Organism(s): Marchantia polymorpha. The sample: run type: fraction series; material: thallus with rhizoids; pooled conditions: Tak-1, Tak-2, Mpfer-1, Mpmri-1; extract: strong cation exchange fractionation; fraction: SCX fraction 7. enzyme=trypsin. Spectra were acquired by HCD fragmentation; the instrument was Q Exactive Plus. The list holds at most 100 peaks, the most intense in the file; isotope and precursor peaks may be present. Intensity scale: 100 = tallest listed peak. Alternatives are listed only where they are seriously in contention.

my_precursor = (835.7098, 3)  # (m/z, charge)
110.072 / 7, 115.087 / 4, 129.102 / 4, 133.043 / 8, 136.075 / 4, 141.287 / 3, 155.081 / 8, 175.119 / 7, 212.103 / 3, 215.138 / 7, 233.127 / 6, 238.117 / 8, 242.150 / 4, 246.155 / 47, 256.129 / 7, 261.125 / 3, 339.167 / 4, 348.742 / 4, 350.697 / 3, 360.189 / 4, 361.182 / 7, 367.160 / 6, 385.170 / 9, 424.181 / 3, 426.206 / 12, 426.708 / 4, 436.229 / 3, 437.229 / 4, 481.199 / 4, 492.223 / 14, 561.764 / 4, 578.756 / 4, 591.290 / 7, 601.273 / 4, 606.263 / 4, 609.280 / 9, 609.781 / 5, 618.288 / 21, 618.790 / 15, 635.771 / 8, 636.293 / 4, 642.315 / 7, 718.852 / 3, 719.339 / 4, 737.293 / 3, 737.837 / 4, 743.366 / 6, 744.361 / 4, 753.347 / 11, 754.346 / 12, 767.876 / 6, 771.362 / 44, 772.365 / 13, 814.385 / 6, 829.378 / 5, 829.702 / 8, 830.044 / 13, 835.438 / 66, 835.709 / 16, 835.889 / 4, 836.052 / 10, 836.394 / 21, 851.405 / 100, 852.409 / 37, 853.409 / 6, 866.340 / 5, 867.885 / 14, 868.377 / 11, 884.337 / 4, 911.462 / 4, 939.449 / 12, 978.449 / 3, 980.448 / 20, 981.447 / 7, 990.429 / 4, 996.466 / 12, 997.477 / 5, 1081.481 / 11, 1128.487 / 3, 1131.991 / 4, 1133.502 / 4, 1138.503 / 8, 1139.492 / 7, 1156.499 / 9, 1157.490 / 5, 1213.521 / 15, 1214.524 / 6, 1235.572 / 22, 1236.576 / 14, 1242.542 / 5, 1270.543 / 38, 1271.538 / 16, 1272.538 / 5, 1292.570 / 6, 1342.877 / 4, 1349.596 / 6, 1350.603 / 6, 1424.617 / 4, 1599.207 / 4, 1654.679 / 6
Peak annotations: [(175.119, "y1 +R"), (246.155, "y2 +A"), (361.182, "y3 +D"), (492.223, "y4 +M"), (591.290, "y5 +V"), (754.346, "y6 +Y"), (851.405, "y7 +P"), (426.206, "y7(2+)"), (980.448, "y8 +E"), (1081.481, "y9 +T"), (1138.503, "y10 +G"), (1235.572, "y11 +P"), (618.288, "y11(2+)"), (1349.596, "y13 +GG"), (867.885, "y17(2+)"), (1131.991, "y21(2+)"), (642.315, "b5"), (771.362, "b6 +E"), (939.449, "b8 +PA"), (996.466, "b9 +G"), (1156.499, "b10 +C[Carbamidomethyl]"), (578.756, "b10(2+)"), (1213.521, "b11 +G"), (1270.543, "b12 +G"), (635.771, "b12(2+)"), (1424.617, "b14 +PG"), (609.280, "y11-H2O(2+)"), (339.167, "b3-H2O"), (753.347, "b6-H2O"), (978.449, "b9-H2O"), (215.138, "a2"), (743.366, "a6"), (1242.542, "a12"), (829.702, "precursor-H2O(3+)"), (835.709, "precursor(3+)"), (155.081, "internal GP"), (212.103, "internal GGP"), (233.127, "internal PY-CO"), (238.117, "internal PGT-H2O"), (256.129, "internal PGT"), (261.125, "internal PY"), (360.189, "internal PYV"), (385.170, "internal PGTE"), (133.043, "immonium C(cam)"), (136.075, "immonium Y"), (426.708, "y7(2+)+i"), (609.781, "y11-H2O(2+)+i"), (618.790, "y11(2+)+i"), (772.365, "b6+i"), (852.409, "y7+i"), (853.409, "y7+2i"), (981.447, "y8+i"), (997.477, "b9+i"), (1214.524, "b11+i"), (1236.576, "y11+i"), (1271.538, "b12+i"), (1272.538, "b12+2i"), (1350.603, "y13+i")]
Sequences that fit:
1) EINREEPAGC[Carbamidomethyl]GGPGTEPYVMDAR (high, 99%)
Modifications: carbamidomethylation on C10; Molecular formula: C103H161N31O38S2; Theoretical neutral mass: 2504.1060 Da; Error: +0.6 ppm; Bond coverage: 18 of 22; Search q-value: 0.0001; Source protein: Nuclear pore complex protein Nup205 (AXG93_977s1120, A0A176WBF7)